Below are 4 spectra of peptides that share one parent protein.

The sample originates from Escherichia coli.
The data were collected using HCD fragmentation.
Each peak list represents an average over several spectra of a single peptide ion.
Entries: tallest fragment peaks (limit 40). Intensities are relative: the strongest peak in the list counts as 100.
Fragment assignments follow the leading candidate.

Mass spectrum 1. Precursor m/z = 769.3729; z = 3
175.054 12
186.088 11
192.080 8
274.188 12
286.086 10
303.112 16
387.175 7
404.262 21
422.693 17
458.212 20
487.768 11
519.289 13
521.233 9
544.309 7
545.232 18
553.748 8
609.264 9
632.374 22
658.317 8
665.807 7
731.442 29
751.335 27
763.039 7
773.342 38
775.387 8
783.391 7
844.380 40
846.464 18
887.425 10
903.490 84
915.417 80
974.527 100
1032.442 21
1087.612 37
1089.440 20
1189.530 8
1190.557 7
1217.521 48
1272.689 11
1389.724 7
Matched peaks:
404.262,y(3) +RTK
519.289,y(4) +D
632.374,y(5) +I
731.442,y(6) +V
846.464,y(7) +D
903.490,y(8) +G
974.527,y(9) +A
487.768,y(9)++
1087.612,y(10) +L
544.309,y(10)++
1272.689,y(12) +GQ
545.232,b(5)
658.317,b(6) +I
773.342,b(7) +D
387.175,b(7)++
844.380,b(8) +A
422.693,b(8)++
915.417,b(9) +A
458.212,b(9)++
887.425,a(9)
186.088,int(GQ)
Putative peptide: TRGDDIDAAC(+15.99)GQLAGDVIDRTK
Conf.: 0.99

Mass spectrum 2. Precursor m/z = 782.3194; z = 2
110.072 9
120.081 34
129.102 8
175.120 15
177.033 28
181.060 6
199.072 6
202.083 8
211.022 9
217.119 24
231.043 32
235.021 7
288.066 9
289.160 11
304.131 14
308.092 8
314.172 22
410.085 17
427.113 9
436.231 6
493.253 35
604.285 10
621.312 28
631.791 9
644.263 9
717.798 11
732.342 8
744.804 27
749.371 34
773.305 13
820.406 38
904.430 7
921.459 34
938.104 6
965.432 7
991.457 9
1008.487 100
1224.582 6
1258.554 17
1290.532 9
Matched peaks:
175.120,y(1) +R
289.160,y(2) +N
436.231,y(3) +F
493.253,y(4) +G
621.312,y(5) +Q
749.371,y(6) +Q
820.406,y(7) +A
921.459,y(8) +T
1008.487,y(9) +S
604.285,y(5)-NH3
732.342,y(6)-NH3
904.430,y(8)-NH3
991.457,y(9)-NH3
120.081,imm F
Putative peptide: FC(+305.07)STAQQGFNR
Conf.: 0.99

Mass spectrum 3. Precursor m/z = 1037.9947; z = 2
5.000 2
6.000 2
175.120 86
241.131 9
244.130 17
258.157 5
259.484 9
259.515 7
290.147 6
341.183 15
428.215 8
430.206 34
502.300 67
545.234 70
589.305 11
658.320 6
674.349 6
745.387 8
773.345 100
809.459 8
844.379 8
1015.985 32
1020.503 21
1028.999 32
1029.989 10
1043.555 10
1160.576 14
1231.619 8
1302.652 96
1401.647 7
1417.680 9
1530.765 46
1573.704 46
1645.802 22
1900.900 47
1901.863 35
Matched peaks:
175.120,y(1) +R
290.147,y(2) +D
502.300,y(4) +VI
674.349,y(6) +GD
745.387,y(7) +A
1160.576,y(11)
1231.619,y(12) +A
1302.652,y(13) +A
1417.680,y(14) +D
1530.765,y(15) +I
1645.802,y(16) +D
258.157,b(2) +TR
430.206,b(4) +GD
545.234,b(5) +D
658.320,b(6) +I
773.345,b(7) +D
844.379,b(8) +A
1401.647,b(14)
1573.704,b(16) +GD
241.131,b(2)-NH3
1028.999,p-H2O++
Putative peptide: TRGDDIDAACGQL(+14.02)AGDVIDR
Conf.: 0.99

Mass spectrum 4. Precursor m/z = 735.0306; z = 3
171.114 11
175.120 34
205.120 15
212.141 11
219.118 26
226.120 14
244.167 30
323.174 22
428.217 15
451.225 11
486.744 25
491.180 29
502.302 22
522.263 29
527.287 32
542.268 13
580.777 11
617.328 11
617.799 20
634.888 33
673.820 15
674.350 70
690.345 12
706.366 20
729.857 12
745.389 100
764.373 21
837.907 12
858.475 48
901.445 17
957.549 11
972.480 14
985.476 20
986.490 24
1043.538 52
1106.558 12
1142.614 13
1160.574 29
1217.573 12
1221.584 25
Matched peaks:
175.120,y(1) +R
502.302,y(4) +VID
617.328,y(5) +D
674.350,y(6) +G
745.389,y(7) +A
858.475,y(8) +L
901.445,b(8)
451.225,b(8)++
972.480,b(9) +A
486.744,b(9)++
522.263,b(10)++ +A
580.777,b(11)++ +C(+14.02)
1217.573,b(12) +G
729.857,b(14)++ +QL
212.141,b(2)-H2O
Putative peptide: KTRGDDIDAAC(+14.02)GQLAGDVIDR
Conf.: 0.99

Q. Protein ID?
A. Dual-specificity RNA methyltransferase RlmN (rlmN, P36979).

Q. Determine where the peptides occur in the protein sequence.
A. FCSTAQQGFNR (131-141), KTRGDDIDAACGQLAGDVIDR (345-365), TRGDDIDAACGQLAGDVIDR (346-365), TRGDDIDAACGQLAGDVIDRTK (346-367).

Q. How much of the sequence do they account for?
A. 9% of the protein: 34 of 384 residues.